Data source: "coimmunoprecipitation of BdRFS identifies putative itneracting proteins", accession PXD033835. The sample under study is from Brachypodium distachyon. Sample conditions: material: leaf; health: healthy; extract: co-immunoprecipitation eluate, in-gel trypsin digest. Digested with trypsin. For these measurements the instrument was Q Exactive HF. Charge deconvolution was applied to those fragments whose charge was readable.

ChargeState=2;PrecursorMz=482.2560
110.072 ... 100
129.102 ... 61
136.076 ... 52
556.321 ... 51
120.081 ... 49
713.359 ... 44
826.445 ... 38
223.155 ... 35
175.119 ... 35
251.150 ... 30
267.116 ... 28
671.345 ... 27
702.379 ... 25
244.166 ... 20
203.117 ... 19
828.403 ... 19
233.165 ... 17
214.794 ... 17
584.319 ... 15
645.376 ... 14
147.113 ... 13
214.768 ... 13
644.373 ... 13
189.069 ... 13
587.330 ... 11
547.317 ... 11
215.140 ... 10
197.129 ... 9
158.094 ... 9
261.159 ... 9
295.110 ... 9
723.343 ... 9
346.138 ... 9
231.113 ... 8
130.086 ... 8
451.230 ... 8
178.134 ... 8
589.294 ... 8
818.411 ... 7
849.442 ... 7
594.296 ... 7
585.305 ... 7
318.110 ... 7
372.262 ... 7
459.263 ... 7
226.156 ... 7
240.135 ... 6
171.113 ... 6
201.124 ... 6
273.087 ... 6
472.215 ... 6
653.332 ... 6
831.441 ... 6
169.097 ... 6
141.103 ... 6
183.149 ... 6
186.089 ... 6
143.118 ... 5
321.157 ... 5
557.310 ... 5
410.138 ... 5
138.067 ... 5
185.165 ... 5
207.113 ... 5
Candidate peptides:
#1 HLEFVYR, 0.95
PTMs: none
Molecular formula: C46H66N12O11
Theoretical neutral mass: 962.4974 Da
Precursor error: +0.0 ppm
Bond coverage: 4 of 6
Organism: Brachypodium distachyon
Residues whose order the peaks leave open: F4-Y6
Fragment ions: 110.072: immonium H, 120.081: immonium F, 136.076: immonium Y, 158.094: y1-NH3, 175.119: y1, 223.155: a2, 251.150: b2, 321.157: y2-NH3, 584.319: y4, 713.359: y5, 826.445: y6